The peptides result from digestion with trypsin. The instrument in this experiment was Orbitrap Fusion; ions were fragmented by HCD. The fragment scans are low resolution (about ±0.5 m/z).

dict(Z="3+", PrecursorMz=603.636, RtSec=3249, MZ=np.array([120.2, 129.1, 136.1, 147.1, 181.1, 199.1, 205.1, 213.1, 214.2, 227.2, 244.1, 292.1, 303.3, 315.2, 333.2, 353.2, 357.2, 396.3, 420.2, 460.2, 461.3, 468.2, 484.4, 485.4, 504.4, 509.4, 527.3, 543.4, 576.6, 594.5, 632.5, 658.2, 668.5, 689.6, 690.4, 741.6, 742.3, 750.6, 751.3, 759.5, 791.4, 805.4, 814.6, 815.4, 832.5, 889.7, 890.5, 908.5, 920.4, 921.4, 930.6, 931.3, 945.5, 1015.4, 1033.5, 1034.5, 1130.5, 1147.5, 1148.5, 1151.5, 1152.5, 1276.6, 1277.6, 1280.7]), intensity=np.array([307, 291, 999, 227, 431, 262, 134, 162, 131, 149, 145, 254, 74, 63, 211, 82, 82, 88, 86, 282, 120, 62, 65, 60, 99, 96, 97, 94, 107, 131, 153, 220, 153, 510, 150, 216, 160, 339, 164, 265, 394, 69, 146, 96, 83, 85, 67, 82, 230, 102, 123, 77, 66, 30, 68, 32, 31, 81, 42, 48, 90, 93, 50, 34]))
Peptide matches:
* YQQLENLESGWKWK (high, 99%)
Chemical formula: C84H121N21O24
Calculated monoisotopic mass: 1807.8893 Da
Backbone bonds with an ion: 9 of 13
Observed mass: 1807.886 Da
Order not shown by the fragments: Y1-Q2, S9-K12
Peak identities:
* 129.1 = y1-H2O
* 136.1 = imm. Y
* 147.1 = y1
* 292.1 = b2
* 315.2 = y2-H2O
* 333.2 = y2
* 396.3 = y6++
* 420.2 = b3
* 750.6 = y12-H2O++
* 759.5 = y12++
* 791.4 = y6
* 814.6 = y13-H2O++
* 920.4 = y7
* 921.4 = y7 M+1
* 1015.4 = y8-H2O
* 1033.5 = y8
* 1034.5 = y8 M+1
* 1130.5 = y9-NH3
* 1147.5 = y9
* 1148.5 = y9 M+1
* 1276.6 = y10
* 1277.6 = y10 M+1